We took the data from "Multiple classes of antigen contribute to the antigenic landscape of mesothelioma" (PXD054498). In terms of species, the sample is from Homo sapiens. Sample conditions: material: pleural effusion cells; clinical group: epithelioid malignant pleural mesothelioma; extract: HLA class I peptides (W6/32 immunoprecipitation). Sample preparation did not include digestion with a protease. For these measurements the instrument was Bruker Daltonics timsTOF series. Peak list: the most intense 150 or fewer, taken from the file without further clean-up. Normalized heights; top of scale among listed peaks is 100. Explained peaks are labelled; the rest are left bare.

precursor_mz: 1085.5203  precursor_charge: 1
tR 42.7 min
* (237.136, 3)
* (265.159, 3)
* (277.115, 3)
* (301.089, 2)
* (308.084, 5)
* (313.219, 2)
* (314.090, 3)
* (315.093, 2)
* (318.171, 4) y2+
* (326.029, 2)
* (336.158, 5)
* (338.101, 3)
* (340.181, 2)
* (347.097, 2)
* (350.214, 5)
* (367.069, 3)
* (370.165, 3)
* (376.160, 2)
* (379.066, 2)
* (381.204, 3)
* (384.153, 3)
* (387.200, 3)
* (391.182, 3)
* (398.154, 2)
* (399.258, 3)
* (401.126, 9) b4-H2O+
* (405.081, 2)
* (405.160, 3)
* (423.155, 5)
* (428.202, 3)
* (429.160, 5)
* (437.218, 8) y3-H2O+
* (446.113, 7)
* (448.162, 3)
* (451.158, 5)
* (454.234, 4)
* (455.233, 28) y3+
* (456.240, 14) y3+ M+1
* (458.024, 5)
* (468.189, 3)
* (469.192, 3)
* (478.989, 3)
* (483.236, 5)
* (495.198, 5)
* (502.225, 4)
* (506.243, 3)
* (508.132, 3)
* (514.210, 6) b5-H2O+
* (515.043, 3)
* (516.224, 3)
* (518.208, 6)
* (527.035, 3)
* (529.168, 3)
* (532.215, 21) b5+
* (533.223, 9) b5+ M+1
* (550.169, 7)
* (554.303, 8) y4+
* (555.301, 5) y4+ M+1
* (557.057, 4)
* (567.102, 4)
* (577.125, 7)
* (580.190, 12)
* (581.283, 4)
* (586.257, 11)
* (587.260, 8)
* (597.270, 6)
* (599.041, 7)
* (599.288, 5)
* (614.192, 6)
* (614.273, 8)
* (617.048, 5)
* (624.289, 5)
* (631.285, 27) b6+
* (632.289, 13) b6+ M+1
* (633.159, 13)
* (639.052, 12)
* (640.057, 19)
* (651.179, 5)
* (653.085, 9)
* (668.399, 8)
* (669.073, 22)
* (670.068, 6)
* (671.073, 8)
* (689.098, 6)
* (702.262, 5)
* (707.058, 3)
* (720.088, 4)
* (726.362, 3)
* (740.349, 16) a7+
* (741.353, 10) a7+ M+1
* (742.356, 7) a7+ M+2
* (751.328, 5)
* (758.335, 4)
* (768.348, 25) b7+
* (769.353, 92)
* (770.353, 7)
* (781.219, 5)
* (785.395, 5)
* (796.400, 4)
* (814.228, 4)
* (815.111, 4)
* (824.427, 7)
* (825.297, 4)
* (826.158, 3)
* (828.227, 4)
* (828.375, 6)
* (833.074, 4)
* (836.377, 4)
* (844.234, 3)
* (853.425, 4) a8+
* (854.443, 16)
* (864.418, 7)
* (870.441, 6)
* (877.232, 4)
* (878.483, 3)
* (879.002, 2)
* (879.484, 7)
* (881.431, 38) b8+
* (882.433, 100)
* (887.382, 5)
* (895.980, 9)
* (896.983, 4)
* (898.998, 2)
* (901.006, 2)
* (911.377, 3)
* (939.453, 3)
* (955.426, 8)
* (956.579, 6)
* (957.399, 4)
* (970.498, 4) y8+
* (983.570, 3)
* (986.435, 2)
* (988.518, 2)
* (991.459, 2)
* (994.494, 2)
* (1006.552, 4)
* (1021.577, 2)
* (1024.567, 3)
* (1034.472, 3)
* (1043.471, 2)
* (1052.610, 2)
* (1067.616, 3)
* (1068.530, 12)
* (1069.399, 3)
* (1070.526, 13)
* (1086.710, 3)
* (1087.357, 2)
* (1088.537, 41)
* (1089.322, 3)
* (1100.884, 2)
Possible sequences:
1. DTSDIVHIW 99%
PTMs: none
Formula: C49H72N12O16
Theoretical neutral mass: 1084.5189 Da
Error: -5.4 ppm
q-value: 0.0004
Source protein: Centromere protein U (CENPU, Q71F23)
Residues: 230-238
Neutral mass: 1084.513 Da
Order not shown by the fragments: T2-I5